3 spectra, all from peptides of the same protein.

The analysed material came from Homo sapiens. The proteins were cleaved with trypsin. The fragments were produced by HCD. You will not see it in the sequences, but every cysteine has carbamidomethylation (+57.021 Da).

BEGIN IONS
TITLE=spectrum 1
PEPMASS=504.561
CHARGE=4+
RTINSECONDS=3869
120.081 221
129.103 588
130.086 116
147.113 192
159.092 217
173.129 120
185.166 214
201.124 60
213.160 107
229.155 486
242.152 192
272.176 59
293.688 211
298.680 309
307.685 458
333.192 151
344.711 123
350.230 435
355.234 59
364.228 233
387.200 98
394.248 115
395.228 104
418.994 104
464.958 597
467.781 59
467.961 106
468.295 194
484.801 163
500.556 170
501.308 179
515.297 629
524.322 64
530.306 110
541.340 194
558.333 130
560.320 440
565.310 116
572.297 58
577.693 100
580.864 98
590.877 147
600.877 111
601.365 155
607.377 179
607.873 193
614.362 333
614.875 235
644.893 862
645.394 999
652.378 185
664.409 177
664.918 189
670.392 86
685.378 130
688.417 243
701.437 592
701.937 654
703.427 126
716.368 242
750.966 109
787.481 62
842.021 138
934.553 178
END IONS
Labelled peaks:
147.113	y_1
333.192	y_2
560.320	y_5
688.417	y_6
344.711	y_6++
787.481	y_7
394.248	y_7++
934.553	y_8
467.781	y_8++
524.322	y_9++
580.864	y_10++
644.893	y_12++
701.437	y_13++
467.961	y_13+++
750.966	y_14++
387.200	b_3
515.297	b_4
614.362	b_5
307.685	b_5++
364.228	b_6++
484.801	b_9++
541.340	b_10++
614.875	b_11++
664.409	b_12++
842.021	b_16++
129.103	y_1-H2O
130.086	y_1-NH3
607.873	y_11-NH3++
298.680	b_5-H2O++
185.166	int(VL-CO)
213.160	int(VL)
242.152	int(LGA)
355.234	int(LGAL)
120.081	imm(F)
159.092	imm(W)
645.394	y_12++ M+1
701.937	y_13++ M+1
Candidates, best first:
1. RETKVLGALLFVKGAVWK	99%

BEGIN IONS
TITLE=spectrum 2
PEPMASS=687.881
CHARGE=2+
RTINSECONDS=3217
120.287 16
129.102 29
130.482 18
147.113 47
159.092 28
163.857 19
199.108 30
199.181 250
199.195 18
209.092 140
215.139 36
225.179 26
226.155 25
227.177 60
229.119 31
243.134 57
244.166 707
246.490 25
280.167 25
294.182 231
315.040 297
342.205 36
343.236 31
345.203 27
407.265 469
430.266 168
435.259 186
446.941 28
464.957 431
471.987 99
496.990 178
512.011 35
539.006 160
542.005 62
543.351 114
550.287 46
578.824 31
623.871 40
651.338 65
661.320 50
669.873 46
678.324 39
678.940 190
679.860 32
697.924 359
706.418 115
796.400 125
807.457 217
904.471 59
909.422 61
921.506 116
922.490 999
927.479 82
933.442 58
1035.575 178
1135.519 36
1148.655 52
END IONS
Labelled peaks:
147.113	y_1
244.166	y_2
343.236	y_3
430.266	y_4
543.351	y_5
706.418	y_6
807.457	y_7
922.490	y_8
1035.575	y_9
1148.655	y_10
129.102	y_1-H2O
226.155	y_2-H2O
904.471	y_8-H2O
209.092	b_2-H2O
435.259	b_4-H2O
550.287	b_5-H2O
651.338	b_6-H2O
927.479	b_8-H2O
199.108	a_2
199.181	int(LI-CO)
227.177	int(LI)
229.119	int(IN(deam))
342.205	int(LIN(deam))
Candidates, best first:
1. EPLIN(deam)TYISVPK	99%

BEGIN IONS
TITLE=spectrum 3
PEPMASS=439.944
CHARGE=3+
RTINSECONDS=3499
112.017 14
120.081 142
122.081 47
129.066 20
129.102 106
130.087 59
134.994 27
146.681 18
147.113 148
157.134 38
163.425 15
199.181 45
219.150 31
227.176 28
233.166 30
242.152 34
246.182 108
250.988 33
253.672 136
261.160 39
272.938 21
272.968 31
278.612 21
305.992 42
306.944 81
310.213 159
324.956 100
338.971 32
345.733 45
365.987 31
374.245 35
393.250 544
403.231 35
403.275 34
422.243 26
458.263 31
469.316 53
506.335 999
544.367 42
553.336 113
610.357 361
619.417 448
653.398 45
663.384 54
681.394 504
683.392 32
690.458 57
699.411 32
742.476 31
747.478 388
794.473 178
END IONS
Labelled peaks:
147.113	y_1
246.182	y_2
393.250	y_3
506.335	y_4
253.672	y_4++
619.417	y_5
310.213	y_5++
690.458	y_6
345.733	y_6++
747.478	y_7
374.245	y_7++
544.367	y_10++
458.263	b_4
699.411	b_7
129.102	y_1-H2O
130.087	y_1-NH3
553.336	b_5-H2O
610.357	b_6-H2O
681.394	b_7-H2O
794.473	b_8-H2O
129.066	int(GA)
199.181	int(LL-CO)
227.176	int(LL)
233.166	int(LF-CO)
242.152	int(LGA)
261.160	int(LF)
120.081	imm(F)
Candidates, best first:
1. ETKVLGALLFVK	99%

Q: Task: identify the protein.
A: Trafficking protein particle complex subunit 5 (TRAPPC5, Q8IUR0).

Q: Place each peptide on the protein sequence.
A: RETKVLGALLFVKGAVWK (78-95), ETKVLGALLFVK (79-90), EPLINTYISVPK (121-132).

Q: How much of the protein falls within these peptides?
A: 30 of 188 residues; coverage 16%.